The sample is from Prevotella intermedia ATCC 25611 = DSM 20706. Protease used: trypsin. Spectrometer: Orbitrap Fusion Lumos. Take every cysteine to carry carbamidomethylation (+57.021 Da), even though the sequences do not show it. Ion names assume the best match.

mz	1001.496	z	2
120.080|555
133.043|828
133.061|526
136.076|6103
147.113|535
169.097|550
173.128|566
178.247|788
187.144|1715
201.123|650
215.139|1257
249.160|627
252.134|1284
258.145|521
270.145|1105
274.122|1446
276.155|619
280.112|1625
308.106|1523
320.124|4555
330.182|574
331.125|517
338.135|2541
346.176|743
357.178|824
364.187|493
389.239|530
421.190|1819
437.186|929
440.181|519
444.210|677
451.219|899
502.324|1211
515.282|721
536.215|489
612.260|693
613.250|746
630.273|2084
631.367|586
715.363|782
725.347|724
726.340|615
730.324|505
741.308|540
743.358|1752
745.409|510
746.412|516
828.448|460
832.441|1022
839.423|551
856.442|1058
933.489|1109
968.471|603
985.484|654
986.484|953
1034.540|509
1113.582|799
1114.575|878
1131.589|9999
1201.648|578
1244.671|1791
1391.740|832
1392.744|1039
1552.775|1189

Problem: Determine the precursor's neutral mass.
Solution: In daltons, 2000.977, from (m/z − 1.00728) × 2.

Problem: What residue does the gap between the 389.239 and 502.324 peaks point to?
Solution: That is a gap of 113.085, so it matches leucine or isoleucine (L/I) (residue mass 113.084).

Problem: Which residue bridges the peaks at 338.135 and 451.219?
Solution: Taking the difference yields 113.084, in agreement with leucine or isoleucine (L/I), residue mass 113.084.

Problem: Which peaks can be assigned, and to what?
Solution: 147.113 -> y1 +K; 276.155 -> y2 +E; 389.239 -> y3 +L; 502.324 -> y4 +L; 631.367 -> y5 +E; 745.409 -> y6 +N; 832.441 -> y7 +S; 933.489 -> y8 +T; 1034.540 -> y9 +T; 1131.589 -> y10 +P; 1244.671 -> y11 +L; 1391.740 -> y12 +F; 338.135 -> b3 +SSY; 451.219 -> b4 +L; 258.145 -> y2-H2O; 1113.582 -> y10-H2O; 320.124 -> b3-H2O; 274.122 -> internal LC; 280.112 -> internal CF-CO; 308.106 -> internal CF; 331.125 -> internal SNE; 346.176 -> internal SYL-H2O; 357.178 -> internal NEL; 364.187 -> internal SYL; 421.190 -> internal LCF; 437.186 -> internal YLC; 444.210 -> internal SNEL; 630.273 -> internal PTTSNE; 120.080 -> immonium F; 133.043 -> immonium C(cam); 136.076 -> immonium Y; 1392.744 -> y12+i

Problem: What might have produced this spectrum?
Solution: SSYLCFLPTTSNELLEK
Confidence: 99%
Alternatives: nothing close

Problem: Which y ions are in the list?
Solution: y1, y2, y3, y4, y5, y6, y7, y8, y9, y10, y11 and y12.